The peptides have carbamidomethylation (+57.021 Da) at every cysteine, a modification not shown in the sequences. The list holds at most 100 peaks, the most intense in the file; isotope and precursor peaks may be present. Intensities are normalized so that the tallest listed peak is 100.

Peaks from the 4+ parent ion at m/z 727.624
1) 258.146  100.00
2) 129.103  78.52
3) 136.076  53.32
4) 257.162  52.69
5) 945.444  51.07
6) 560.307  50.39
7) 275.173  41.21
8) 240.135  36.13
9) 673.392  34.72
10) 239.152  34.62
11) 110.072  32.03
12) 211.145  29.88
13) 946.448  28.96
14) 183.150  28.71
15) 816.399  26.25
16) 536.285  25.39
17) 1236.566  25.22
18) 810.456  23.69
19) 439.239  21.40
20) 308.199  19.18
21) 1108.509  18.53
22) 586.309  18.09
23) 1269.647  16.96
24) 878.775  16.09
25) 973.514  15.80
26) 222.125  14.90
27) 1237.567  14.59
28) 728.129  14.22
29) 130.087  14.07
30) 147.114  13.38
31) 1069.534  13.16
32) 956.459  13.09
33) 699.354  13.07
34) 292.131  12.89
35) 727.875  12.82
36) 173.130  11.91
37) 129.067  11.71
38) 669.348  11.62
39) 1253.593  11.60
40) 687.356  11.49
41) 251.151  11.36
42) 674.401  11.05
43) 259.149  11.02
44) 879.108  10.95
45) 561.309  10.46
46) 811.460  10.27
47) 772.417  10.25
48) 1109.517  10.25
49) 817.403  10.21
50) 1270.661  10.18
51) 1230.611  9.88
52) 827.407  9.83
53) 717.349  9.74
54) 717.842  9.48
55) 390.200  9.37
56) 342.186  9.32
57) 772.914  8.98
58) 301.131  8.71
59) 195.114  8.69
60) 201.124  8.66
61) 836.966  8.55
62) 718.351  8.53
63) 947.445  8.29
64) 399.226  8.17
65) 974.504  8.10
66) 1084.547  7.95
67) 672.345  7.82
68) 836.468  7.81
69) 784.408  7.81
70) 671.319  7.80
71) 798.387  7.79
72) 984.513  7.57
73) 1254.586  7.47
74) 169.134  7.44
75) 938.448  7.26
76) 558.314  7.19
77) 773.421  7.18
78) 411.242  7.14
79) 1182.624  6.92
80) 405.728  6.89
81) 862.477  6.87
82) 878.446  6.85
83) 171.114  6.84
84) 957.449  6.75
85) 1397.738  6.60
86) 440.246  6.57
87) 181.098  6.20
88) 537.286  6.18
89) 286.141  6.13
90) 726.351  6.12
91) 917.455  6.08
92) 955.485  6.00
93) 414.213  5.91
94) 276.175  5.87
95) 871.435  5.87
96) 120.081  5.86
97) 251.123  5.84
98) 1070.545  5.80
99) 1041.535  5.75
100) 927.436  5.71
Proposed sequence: PPLMFTEEYQKSLLEQYHLGLDQK - confident
Molecular formula: C133H203N31O40S
Intensity explained: 75%
Source protein: Beta-glucuronidase (GUSB, P08236)
Protein positions: 553-576
Observed mass: 2906.467 Da
Stretches of unproven order: S12-L14, E15-Q16, G20-L21
Peak annotations: 110.072 imm. H | 120.081 imm. F | 129.103 y1-H2O | 130.087 y1-NH3 | 136.076 imm. Y | 147.114 y1 | 171.114 int. LG | 173.130 int. SL-CO | 183.150 int. PL-CO | 195.114 b2 | 201.124 int. SL | 211.145 int. PL | 251.151 int. HL | 257.162 y2-H2O | 258.146 y2-NH3 | 259.149 y2-NH3+i | 275.173 y2 | 276.175 y2+i | 286.141 int. GLD | 292.131 int. YQ | 301.131 int. YH | 308.199 b3 | 342.186 int. PLM | 390.200 y3 | 399.226 int. LGLD | 405.728 y7²⁺ | 411.242 a4 | 414.213 int. YHL | 439.239 b4 | 440.246 b4+i | 558.314 a5 | 560.307 y5 | 561.309 y5+i | 586.309 b5 | 669.348 b6-H2O | 673.392 y6 | 674.401 y6+i | 687.356 b6 | 717.349 b12-H2O²⁺ | 717.842 b12-NH3²⁺ | 772.417 y13²⁺ | 772.914 y13²⁺+i | 773.421 y13²⁺+2i | 798.387 b7-H2O | 810.456 y7 | 811.460 y7+i | 816.399 b7 | 817.403 b7+i | 836.468 y14²⁺ | 836.966 y14²⁺+i | 878.446 b22³⁺ | 878.775 b22³⁺+i | 879.108 b22³⁺+2i | 927.436 b8-H2O | 945.444 b8 | 946.448 b8+i | 947.445 b8+2i | 973.514 y8 | 1084.547 y9-NH3 | 1108.509 b9 | 1109.517 b9+i | 1230.611 y10 | 1236.566 b10 | 1237.567 b10+i

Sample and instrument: Sample: Homo sapiens. MS2 fragmentation method: HCD.